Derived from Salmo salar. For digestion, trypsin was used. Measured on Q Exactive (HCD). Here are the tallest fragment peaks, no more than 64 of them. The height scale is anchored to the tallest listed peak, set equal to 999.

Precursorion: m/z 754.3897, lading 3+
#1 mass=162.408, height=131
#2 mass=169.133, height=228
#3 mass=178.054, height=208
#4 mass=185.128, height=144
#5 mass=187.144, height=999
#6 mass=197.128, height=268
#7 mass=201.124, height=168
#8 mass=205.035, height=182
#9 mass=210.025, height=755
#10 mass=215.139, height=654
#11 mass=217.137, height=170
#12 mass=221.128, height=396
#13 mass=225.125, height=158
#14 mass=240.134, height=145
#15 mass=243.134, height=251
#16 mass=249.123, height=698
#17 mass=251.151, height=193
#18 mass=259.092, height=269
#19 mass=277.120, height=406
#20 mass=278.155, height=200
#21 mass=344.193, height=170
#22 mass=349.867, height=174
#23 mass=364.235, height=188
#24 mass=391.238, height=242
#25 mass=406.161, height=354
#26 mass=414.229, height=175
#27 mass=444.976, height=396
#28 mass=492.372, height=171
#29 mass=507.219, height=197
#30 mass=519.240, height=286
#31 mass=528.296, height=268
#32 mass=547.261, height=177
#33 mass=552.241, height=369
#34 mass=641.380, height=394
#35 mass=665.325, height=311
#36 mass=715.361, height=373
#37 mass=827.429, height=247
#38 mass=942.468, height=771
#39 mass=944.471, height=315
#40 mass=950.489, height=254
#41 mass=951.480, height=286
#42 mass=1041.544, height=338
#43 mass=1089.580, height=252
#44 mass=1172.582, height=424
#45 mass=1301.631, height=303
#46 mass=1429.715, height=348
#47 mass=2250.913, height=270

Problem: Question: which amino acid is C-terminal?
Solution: Lysine (K).

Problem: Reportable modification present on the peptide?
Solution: No, there is none to report.

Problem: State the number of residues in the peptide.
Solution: Length: 19 residues.

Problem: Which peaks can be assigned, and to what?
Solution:
y2	278.155
y3	391.238
y4	528.296
y5	641.380
y7++	414.229
y8	942.468
y9	1041.544
y10	1172.582
y11	1301.631
y12	1429.715
y12++	715.361
y16++	950.489
b2	215.139
b9	1089.580
b2-H2O	197.128
b3-H2O	344.193
a2	187.144
int. TF-CO	221.128
int. EL-H2O	225.125
int. EL	243.134
int. TF	249.123
int. IH	251.151
int. EE	259.092
int. FE	277.120
int. IHL	364.235
int. FEE	406.161

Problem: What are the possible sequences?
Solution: ITFEELVKEMVDADIHLMK (99%)

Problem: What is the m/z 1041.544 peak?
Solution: The peak at m/z 1041.544 is y9: the last 9 residues (VDADIHLMK), charge 1+.

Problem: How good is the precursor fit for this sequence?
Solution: Since the calculated m/z is 754.3901, the error works out to -0.5 ppm.